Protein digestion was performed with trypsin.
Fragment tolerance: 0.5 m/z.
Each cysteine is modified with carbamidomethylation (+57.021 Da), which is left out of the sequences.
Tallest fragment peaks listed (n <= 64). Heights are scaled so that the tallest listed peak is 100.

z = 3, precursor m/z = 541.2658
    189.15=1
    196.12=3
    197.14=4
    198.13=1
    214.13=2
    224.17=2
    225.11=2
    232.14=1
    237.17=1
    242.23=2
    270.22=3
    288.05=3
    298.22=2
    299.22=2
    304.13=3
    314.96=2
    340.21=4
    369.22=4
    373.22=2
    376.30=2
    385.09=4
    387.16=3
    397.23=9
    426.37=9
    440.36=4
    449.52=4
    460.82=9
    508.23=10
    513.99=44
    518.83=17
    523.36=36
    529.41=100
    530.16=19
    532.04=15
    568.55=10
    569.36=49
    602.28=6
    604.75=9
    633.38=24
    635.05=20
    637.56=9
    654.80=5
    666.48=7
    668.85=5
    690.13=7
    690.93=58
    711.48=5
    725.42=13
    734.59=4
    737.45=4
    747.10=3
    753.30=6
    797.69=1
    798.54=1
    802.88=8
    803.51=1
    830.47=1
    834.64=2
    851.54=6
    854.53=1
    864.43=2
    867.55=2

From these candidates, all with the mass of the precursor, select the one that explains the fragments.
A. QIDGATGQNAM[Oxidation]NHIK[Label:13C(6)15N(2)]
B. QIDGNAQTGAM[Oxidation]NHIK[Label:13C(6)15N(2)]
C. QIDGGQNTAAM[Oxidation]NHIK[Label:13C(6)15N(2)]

The peptide is QIDGATGQNAM[Oxidation]NHIK[Label:13C(6)15N(2)] (A). The b and y ion matches total 13 for A, 11 for B and 10 for C.

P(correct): 95%
Could also be: QIDGATGQNAMNH[Oxidation]IK[Label:13C(6)15N(2)] (prob. 5%)
Ion assignments, assuming the first: {"225.11": "b2-NH3", "340.21": "b3-NH3", "397.23": "b4-NH3", "426.37": "y7^2", "518.83": "y9^2", "569.36": "y10^2", "604.75": "y11^2", "633.38": "y12^2", "666.48": "y5", "690.93": "y13^2", "725.42": "b14-H2O^2", "734.59": "b14^2", "737.45": "y6", "851.54": "y7", "867.55": "b9-H2O"}